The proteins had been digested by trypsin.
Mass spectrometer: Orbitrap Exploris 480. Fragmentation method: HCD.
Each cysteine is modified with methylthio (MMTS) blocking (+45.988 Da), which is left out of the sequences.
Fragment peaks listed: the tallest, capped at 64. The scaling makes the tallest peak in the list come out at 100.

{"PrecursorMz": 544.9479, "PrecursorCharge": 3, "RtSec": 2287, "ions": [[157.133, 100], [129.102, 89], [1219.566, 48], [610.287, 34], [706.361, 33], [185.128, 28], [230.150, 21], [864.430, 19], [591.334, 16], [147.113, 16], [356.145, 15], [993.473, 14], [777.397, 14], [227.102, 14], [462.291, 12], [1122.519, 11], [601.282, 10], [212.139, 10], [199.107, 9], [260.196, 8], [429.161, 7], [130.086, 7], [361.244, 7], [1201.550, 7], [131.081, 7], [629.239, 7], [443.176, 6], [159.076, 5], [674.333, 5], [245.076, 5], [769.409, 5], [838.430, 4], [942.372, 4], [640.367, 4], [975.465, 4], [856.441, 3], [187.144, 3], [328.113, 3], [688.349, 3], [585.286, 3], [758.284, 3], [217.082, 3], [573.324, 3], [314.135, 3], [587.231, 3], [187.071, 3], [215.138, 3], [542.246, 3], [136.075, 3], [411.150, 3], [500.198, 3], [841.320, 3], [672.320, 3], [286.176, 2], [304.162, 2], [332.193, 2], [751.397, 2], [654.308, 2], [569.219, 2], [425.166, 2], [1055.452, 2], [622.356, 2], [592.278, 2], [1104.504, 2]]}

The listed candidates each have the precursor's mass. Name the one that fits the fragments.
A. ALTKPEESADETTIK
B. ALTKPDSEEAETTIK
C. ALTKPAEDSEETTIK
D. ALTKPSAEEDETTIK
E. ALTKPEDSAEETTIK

Option A. b and y ions matched: 18 for A, 11 for B, 11 for C, 12 for D and 13 for E.

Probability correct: 0.99
Fragment assignments: y1-H2O at 129.102; y1-NH3 at 130.086; internal SA-CO at 131.081; y1 at 147.113; a2 at 157.133; internal SA at 159.076; b2 at 185.128; internal AD at 187.071; internal LT-CO at 187.144; internal PE-CO at 199.107; internal TK-H2O at 212.139; internal LT at 215.138; internal ES at 217.082; internal PE at 227.102; internal TK at 230.150; internal DE at 245.076; y2 at 260.196; b3 at 286.176; internal PEE at 356.145; y3 at 361.244; internal PEES at 443.176; y4 at 462.291; y5-H2O at 573.324; y5 at 591.334; y11-H2O²⁺ at 601.282; y11²⁺ at 610.287; b6-H2O at 622.356; internal PEESAD at 629.239; b6 at 640.367; y12²⁺ at 674.333; y6-H2O at 688.349; y6 at 706.361; b7-H2O at 751.397; b7 at 769.409; y7 at 777.397; b8-H2O at 838.430; b8 at 856.441; y8 at 864.430; y9-H2O at 975.465; y9 at 993.473; y10-H2O at 1104.504; y10 at 1122.519; y11-H2O at 1201.550; y11 at 1219.566